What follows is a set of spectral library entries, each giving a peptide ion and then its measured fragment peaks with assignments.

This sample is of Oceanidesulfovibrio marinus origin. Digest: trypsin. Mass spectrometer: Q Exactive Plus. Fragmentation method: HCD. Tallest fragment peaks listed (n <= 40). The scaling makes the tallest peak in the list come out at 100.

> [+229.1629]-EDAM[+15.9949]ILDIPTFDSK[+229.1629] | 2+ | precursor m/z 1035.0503
115.119	6	?
230.170	32	tag ion
315.259	5	?
343.253	12	?
359.212	10	b1
376.275	24	y1
414.291	10	?
463.307	51	y2
474.239	26	b2
485.328	9	?
489.359	23	?
545.276	8	b3
578.334	6	y3
586.375	7	?
604.386	6	?
628.313	6	b4-CH4SO
687.386	5	?
692.310	7	b4
732.445	7	?
741.398	7	b5-CH4SO
774.437	5	?
805.396	6	b5
845.528	6	?
854.482	5	b6-CH4SO
902.495	7	?
918.480	5	b6
923.503	45	y6
969.508	24	b7-CH4SO
1003.048	100	precursor-CH4SO²⁺
1016.540	12	?
1026.042	6	precursor-H2O²⁺
1027.104	7	?
1027.595	10	?
1055.665	13	?
1082.592	13	b8-CH4SO
1146.590	13	b8
1151.612	9	y8
1169.708	5	?
1264.697	8	y9
1582.847	7	?
Est. probability: 99%

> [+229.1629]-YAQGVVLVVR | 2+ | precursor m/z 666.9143
110.071	10	?
120.081	9	?
136.075	13	Y immonium
167.055	10	?
175.119	47	y1
225.042	9	?
230.170	66	tag ion
239.094	11	?
248.180	100	?
257.160	7	y2-NH3
277.198	12	?
283.139	10	?
285.009	7	?
299.061	7	?
325.724	10	?
341.017	9	?
343.253	10	?
345.196	11	?
355.069	20	?
359.027	65	?
365.238	8	a1
376.275	25	?
393.232	16	b1
424.247	11	?
429.088	7	?
454.257	8	?
454.759	9	?
456.337	20	?
464.269	8	b2
494.788	13	?
559.310	14	?
608.843	10	?
630.365	9	?
675.424	10	?
748.418	11	b5
847.486	14	b6
940.592	14	y9
960.571	9	b7
1084.534	13	?
1174.704	17	?
Est. probability: 99%

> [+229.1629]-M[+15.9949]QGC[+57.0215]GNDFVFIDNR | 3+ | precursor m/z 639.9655
110.071	4	?
120.081	27	F immonium
133.043	2	C(cam) immonium
175.119	6	y1
219.149	3	?
220.214	4	?
230.170	11	tag ion
233.165	2	?
248.180	3	?
281.646	5	?
287.098	3	int. GND
289.161	21	y2
290.160	4	?
315.259	4	?
343.253	8	?
376.275	5	?
377.206	3	b1
404.188	5	y3
414.290	5	?
465.786	5	?
478.756	2	?
504.707	7	?
505.263	3	b2
517.272	7	y4
527.375	5	?
547.318	4	?
562.285	6	b3
596.853	4	?
607.400	100	?
626.440	2	?
631.364	4	?
664.341	24	y5
687.428	2	?
722.316	6	b4
763.409	10	y6
871.543	3	?
910.475	3	y7
944.407	4	b7-CH4SO
1008.406	9	b7
1056.665	4	?
Est. probability: 99%